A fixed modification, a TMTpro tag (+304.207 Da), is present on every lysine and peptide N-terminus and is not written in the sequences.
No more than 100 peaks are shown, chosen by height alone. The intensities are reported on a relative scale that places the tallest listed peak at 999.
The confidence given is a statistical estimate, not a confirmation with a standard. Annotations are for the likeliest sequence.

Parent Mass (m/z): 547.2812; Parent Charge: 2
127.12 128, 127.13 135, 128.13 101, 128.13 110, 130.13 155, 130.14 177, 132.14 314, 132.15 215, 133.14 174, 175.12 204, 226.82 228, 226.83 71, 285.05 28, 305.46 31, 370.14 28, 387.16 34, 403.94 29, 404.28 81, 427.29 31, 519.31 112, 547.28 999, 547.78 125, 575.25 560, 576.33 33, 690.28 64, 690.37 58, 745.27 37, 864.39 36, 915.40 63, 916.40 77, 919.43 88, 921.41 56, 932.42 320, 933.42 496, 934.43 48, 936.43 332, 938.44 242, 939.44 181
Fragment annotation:
- 175.12: y1
- 575.25: y5
- 690.28: y6
- 404.28: b1
- 519.31: b2
- 576.33: b3
- 690.37: b4
- 919.43: b6
- 387.16: y3-NH3
- 547.28: precursor^2+
- 127.12: reporter ion
- 127.13: reporter ion
- 128.13: reporter ion
- 128.13: reporter ion
- 130.13: reporter ion
- 130.14: reporter ion
- 132.14: reporter ion
- 132.15: reporter ion
- 133.14: reporter ion
- 547.78: precursor^2+ isotope
Proposed peptides:
1. VDGNNDR (confidence 99%)
Modifications: only the fixed ones
Chemical formula: C37[13C]7H73N13[15N]2O17
Calculated monoisotopic mass: 1092.5484 Da
Precursor mass error: -0.5 ppm
From protein: Outer membrane protein beta-barrel domain-containing protein (Bd3894, Q6MGN0)
Protein positions: 205-211
Protein's organism: Bdellovibrio bacteriovorus
Stretches of unproven order: N5-D6

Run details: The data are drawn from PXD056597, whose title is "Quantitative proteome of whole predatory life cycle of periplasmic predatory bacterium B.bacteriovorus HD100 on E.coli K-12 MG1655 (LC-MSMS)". Source species: Bdellovibrio bacteriovorus HD100. Sample details: strain: HD100 and K-12 MG1655; material: cell pellet; genotype: wild type; medium: Ca/HEPES buffer. Proteolysis was carried out with trypsin. The peptides were measured on Orbitrap Fusion Lumos.